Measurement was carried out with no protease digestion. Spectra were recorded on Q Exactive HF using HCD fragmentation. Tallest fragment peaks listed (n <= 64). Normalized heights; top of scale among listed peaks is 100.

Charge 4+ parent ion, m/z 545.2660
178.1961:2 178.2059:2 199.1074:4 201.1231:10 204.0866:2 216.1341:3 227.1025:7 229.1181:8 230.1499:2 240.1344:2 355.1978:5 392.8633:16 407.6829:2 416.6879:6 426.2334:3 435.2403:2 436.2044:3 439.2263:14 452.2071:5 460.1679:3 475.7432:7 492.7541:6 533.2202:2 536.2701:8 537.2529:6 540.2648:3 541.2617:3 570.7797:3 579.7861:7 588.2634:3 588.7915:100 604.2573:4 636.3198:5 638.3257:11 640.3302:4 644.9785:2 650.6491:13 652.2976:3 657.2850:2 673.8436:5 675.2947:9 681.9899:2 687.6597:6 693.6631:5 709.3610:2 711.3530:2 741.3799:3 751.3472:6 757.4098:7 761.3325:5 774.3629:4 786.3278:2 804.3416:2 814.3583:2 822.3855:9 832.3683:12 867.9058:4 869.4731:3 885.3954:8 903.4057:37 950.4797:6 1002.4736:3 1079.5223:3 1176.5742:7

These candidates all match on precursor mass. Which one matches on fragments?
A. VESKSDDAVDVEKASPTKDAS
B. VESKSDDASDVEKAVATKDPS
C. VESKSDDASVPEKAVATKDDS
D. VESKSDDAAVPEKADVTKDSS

D, namely VESKSDDAAVPEKADVTKDSS. Matched b and y ions by option: 9 for A, 9 for B, 9 for C and 25 for D.

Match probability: 0.99
Assigned peaks:
y11²⁺ 588.7915
b9 903.4057
y11³⁺ 392.8633
y19³⁺ 650.6491
b8 832.3683
y12²⁺ 638.3257
a2 201.1231
y8 822.3855
b2 229.1181
b9-H2O 885.3954
y11 1176.5742
internal PE 227.1025
y11-H2O²⁺ 579.7861
y9²⁺ 475.7432
y5 537.2529
y9 950.4797
b8²⁺ 416.6879
y7 751.3472
y20³⁺ 693.6631
internal PEK 355.1978
y6 636.3198
b7 761.3325
y13²⁺ 673.8436
b9²⁺ 452.2071
y17²⁺ 867.9058
internal PE-CO 199.1074
internal PEKADV 640.3302
y4 436.2044
y10²⁺ 540.2648
internal SK 216.1341
y10 1079.5223
b11-H2O²⁺ 541.2617
b4-H2O 426.2334
b10 1002.4736
y14²⁺ 709.3610
b8-H2O²⁺ 407.6829
b8-H2O 814.3583
internal TK 230.1499